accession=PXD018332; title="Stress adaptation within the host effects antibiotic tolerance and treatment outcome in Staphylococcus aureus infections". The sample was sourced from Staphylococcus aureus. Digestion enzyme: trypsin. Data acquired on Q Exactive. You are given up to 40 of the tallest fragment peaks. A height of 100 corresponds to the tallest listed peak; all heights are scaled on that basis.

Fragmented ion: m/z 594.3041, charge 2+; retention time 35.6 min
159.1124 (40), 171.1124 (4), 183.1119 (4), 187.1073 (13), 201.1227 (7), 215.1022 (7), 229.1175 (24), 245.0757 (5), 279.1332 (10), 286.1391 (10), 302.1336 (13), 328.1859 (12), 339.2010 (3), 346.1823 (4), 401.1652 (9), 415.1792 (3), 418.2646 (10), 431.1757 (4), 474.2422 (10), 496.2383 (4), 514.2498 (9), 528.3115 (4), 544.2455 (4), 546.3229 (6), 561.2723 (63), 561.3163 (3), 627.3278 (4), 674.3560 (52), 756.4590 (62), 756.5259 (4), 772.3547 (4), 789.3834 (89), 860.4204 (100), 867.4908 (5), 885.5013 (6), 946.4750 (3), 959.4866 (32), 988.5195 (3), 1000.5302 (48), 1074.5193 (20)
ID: LDVADISQNGR
Posterior probability: 0.99
Modified residues: none | Monoisotopic mass: 1186.5942 Da | Bond coverage: 8 of 10
Ion assignments:
m/z 860.42: y8
m/z 789.38: y7
m/z 561.27: y5
m/z 674.36: y6
m/z 959.49: y9
m/z 229.12: b2
m/z 1074.52: y10
m/z 328.19: b3
m/z 474.24: y4
m/z 286.14: int(DVA)
m/z 401.17: int(DVAD)
m/z 514.25: b5
m/z 215.10: int(DV)
m/z 201.12: a2
m/z 627.33: b6
m/z 496.24: b5-H2O
m/z 171.11: int(VA)
m/z 346.18: y3
m/z 772.35: y7-NH3
m/z 544.25: y5-NH3
Apparently also in the isolation window: SVDEPLQTGIK, 2+, precursor 593.82. Ions: b2 187.11, b3 302.13, y4 418.26, b4 431.18, y5 546.32, y7 756.46, y8 885.50, y9 1000.53